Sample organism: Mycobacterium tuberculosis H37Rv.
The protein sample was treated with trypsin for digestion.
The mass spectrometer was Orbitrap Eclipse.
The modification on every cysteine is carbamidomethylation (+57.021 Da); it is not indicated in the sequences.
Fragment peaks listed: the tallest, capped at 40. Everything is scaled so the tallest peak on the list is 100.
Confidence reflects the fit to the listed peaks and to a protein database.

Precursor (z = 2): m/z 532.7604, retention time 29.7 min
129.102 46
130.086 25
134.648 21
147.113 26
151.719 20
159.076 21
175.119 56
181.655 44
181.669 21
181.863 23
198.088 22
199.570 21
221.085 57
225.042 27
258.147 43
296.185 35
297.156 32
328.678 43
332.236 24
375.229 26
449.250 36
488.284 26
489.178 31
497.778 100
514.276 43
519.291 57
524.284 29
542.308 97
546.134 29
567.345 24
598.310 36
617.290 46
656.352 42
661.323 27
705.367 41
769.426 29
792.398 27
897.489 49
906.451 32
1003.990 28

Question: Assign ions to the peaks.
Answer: 175.119: y1; 542.308: y6; 705.367: y7; 792.398: y8; 159.076: b2

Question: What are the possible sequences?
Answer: SANSYGAAAPR 0.99
Likely co-fragmented peptide: APGAIHGTSVR (2+), giving 297.156: b4; 519.291: y5; 656.352: y6; 769.426: y7; 897.489: y9